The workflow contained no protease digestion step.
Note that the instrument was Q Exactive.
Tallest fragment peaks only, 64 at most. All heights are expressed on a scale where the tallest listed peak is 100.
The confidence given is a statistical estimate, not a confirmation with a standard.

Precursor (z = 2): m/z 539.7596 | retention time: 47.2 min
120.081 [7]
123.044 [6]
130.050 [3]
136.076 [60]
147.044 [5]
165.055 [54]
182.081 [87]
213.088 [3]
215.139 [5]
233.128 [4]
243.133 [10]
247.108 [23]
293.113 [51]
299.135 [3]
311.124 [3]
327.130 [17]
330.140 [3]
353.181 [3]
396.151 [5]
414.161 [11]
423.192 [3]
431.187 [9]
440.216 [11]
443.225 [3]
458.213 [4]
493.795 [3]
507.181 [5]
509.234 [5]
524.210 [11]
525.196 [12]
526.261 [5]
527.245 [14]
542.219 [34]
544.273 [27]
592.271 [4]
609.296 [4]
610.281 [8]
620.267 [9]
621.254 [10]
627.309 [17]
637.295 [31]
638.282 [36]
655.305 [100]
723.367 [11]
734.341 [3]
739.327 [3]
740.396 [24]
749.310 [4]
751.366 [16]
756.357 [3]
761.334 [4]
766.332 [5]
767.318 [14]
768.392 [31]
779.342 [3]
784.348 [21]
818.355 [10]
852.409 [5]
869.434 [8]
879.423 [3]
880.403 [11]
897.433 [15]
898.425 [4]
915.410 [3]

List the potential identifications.
IPDNSQLEY - very strong, 98%

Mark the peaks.
Imm-Y at 136.076 | y(1) at 182.081 | int. PD at 213.088 | int. LE-CO at 215.139 | int. LE at 243.133 | y(2)-H2O at 293.113 | y(2) at 311.124 | int. PDN at 327.130 | int. NSQ at 330.140 | int. PDNS at 414.161 | b(4)-NH3 at 423.192 | b(4) at 440.216 | int. NSQL at 443.225 | b(5)-H2O at 509.234 | b(5) at 527.245 | int. PDNSQ at 542.219 | a(6) at 627.309 | b(6)-H2O at 637.295 | b(6)-NH3 at 638.282 | b(6) at 655.305 | a(7) at 740.396 | b(7)-NH3 at 751.366 | b(7) at 768.392 | a(8) at 869.434 | b(8)-H2O at 879.423 | b(8)-NH3 at 880.403 | b(8) at 897.433